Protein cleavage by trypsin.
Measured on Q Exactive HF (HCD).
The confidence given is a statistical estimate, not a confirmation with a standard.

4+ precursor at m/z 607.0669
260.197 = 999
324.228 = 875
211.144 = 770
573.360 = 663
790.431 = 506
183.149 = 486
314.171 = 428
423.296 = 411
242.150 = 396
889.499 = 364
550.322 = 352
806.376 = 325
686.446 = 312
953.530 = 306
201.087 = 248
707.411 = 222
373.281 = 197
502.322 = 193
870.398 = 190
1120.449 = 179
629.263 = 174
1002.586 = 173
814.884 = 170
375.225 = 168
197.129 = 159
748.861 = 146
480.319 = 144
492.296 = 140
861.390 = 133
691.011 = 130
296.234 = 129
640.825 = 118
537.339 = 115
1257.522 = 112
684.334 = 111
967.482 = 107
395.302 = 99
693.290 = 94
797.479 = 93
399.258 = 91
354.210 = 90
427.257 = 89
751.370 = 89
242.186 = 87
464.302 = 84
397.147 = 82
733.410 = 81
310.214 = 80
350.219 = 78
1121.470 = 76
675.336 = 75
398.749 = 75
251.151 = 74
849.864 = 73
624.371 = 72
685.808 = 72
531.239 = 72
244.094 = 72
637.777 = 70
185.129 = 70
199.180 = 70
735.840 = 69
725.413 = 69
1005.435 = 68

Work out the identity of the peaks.
260.197: y(2)
373.281: y(3)
502.322: y(4)
573.360: y(5)
686.446: y(6)
967.482: y(17)^2+
691.011: y(18)^3+
242.150: b(3)
492.296: b(5)
751.370: b(8)
640.825: b(12)^2+
684.334: b(13)^2+
748.861: b(14)^2+
806.376: b(15)^2+
870.398: b(16)^2+
242.186: y(2)-H2O
797.479: y(7)-NH3
398.749: y(7)-H2O^2+
675.336: b(13)-H2O^2+
314.171: int. LAE
350.219: int. VIH
397.147: int. HGSD
427.257: int. LAEI

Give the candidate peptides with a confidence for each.
- AAVIHGSDLREMSEDQLAEIIK: 99%

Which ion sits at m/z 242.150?
The peak at m/z 242.150 comes from b(3), that is, the first 3 residues (AAV), charge 1+.